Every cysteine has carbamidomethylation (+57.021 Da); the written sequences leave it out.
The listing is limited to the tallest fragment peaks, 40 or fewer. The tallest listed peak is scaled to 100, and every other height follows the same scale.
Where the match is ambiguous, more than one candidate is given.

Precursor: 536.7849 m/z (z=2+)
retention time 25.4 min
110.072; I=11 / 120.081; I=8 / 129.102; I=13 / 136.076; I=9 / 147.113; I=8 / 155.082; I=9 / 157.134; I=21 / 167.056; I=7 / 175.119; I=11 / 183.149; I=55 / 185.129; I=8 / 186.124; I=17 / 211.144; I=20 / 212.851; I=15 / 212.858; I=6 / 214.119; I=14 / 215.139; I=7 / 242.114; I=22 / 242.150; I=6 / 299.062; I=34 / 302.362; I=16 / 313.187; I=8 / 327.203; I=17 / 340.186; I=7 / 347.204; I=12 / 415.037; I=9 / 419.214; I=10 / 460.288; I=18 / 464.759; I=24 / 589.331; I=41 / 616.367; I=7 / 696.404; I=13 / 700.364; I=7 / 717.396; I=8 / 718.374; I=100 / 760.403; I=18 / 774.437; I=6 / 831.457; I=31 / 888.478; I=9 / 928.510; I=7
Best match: SGPIEELTAR (99%)
Mods: none
Molecular formula: C45H77N13O17
Backbone bonds with an ion: 7 of 9
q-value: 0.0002
Observed mass: 1071.555 Da
Explained peaks:
int(GP) 155.082
y1 175.119
int(PI-CO) 183.149
int(PI) 211.144
a3 214.119
int(LT) 215.139
b3 242.114
int(PIE) 340.186
y3 347.204
y4 460.288
y8++ 464.759
y5 589.331
y6-H2O 700.364
y6 718.374
y7 831.457
y8 928.510

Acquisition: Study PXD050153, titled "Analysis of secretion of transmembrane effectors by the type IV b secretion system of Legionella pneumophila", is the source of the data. The analysed material came from Legionella pneumophila. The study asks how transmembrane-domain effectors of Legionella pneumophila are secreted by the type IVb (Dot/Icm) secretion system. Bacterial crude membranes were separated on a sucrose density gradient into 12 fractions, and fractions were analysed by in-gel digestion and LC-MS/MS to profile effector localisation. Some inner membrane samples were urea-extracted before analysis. Digest: trypsin. Fragment spectra were generated by HCD and measured on Q Exactive.